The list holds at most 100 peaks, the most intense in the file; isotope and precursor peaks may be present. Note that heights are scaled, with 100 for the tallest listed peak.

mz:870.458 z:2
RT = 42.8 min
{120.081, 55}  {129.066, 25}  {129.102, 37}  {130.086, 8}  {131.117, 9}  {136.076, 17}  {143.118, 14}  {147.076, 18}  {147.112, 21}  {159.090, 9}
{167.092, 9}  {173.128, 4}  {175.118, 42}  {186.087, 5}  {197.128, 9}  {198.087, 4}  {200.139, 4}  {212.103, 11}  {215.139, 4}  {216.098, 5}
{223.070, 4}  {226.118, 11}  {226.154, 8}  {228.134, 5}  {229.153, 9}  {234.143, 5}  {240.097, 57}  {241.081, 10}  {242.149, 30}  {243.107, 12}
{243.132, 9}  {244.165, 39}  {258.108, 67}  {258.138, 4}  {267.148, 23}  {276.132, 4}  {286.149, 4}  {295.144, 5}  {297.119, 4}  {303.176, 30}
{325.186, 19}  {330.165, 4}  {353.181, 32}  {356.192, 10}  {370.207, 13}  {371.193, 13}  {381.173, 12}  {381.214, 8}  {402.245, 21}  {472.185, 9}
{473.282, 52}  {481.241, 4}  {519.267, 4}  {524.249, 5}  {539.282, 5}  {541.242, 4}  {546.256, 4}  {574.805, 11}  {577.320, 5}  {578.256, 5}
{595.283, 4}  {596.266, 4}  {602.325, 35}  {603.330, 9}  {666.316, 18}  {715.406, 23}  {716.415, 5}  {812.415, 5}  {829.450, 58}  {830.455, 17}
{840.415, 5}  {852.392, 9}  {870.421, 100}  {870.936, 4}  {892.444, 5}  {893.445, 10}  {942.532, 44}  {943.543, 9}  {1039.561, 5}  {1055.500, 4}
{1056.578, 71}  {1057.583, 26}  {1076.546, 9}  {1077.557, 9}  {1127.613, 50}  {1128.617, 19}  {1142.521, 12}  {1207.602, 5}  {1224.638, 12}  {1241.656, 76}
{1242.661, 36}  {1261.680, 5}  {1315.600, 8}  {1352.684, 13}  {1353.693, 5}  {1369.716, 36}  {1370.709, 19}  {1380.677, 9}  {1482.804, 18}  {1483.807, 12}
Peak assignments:
  175.118 y1
  303.176 y2
  402.245 y3
  473.282 y4
  602.325 y5
  715.406 y6
  829.450 y7
  942.532 y8
  1056.578 y9
  1127.613 y10
  1241.656 y11
  1369.716 y12
  1482.804 y13
  258.108 b2
  371.193 b3
  286.149 y2-NH3
  1224.638 y11-NH3
  1352.684 y12-NH3
  240.097 b2-H2O
  241.081 b2-NH3
  353.181 b3-H2O
  481.241 b4-H2O
  595.283 b5-H2O
  596.266 b5-NH3
  666.316 b6-H2O
  893.445 b8-H2O
  186.087 internal-NA
  200.139 internal-NL-CO
  215.139 internal-LE-CO
  228.134 internal-NL
  242.149 internal-QL
  243.107 internal-QN
  243.132 internal-LE
  356.192 internal-LQN
  370.207 internal-QLQ
  603.330 y5 isotope
  716.415 y6 isotope
  830.455 y7 isotope
  943.543 y8 isotope
  1057.583 y9 isotope
  1128.617 y10 isotope
  1242.661 y11 isotope
  1353.693 y12-NH3 isotope
  1370.709 y12 isotope
  1483.807 y13 isotope
Rank 1: EQLQNANLNLEAVQR
Confidence in the match: near certain
Mods: none
Molecular formula: C72H122N24O26
Theoretical neutral mass: 1738.8962 Da
Share of listed intensity explained: 62%
Protein match: t-SNARE coiled-coil homology domain-containing protein (PTTT1_LOCUS5710, A0A8J9TEC4)
Protein positions: 95-109
Residues the ladder does not order: E1-Q2

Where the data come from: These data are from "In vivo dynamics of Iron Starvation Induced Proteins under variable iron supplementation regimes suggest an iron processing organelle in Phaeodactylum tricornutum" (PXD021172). Organism of origin: Phaeodactylum tricornutum. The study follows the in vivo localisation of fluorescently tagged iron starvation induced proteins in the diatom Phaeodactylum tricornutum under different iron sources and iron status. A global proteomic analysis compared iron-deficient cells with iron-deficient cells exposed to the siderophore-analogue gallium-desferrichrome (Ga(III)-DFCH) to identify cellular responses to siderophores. Recorded for this sample: material: cells. Proteins were proteolysed with trypsin. Instrument for these spectra: Q Exactive Plus.